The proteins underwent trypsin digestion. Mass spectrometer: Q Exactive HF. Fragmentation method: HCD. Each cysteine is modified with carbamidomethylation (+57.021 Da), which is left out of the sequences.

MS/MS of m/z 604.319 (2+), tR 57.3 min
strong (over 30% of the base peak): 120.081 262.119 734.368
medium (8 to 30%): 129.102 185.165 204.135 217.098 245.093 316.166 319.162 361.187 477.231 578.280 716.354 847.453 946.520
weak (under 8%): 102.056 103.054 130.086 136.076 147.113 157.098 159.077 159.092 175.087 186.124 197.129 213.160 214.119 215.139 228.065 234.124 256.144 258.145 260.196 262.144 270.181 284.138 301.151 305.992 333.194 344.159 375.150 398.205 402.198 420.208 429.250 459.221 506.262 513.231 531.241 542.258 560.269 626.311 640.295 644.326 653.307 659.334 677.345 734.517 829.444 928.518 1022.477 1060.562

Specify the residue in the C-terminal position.
Lysine, K.

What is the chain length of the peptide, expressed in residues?
The peptide is 12 residues long.

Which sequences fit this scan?
- FNVIGVTGTN[Deamidated]GK | confident, 99%

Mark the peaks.
147.11: y(1); 204.14: y(2); 319.16: y(3); 420.21: y(4); 477.23: y(5); 578.28: y(6); 677.35: y(7); 734.37: y(8); 847.45: y(9); 946.52: y(10); 1060.56: y(11); 262.12: b(2); 361.19: b(3); 129.10: y(1)-H2O; 130.09: y(1)-NH3; 186.12: y(2)-H2O; 301.15: y(3)-H2O; 402.20: y(4)-H2O; 459.22: y(5)-H2O; 560.27: y(6)-H2O; 659.33: y(7)-H2O; 716.35: y(8)-H2O; 829.44: y(9)-H2O; 928.52: y(10)-H2O; 245.09: b(2)-NH3; 344.16: b(3)-NH3; 234.12: a(2); 333.19: a(3); 157.10: internal-GV; 159.08: internal-TG; 185.17: internal-VI-CO; 213.16: internal-VI; 214.12: internal-NV; 258.15: internal-GVT; 270.18: internal-VIG; 375.15: internal-TGTN[Deamidated]; 120.08: imm. F

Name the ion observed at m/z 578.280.
m/z 578.280 is due to y(6), that is, the last 6 residues (TGTNGK), charge 1+.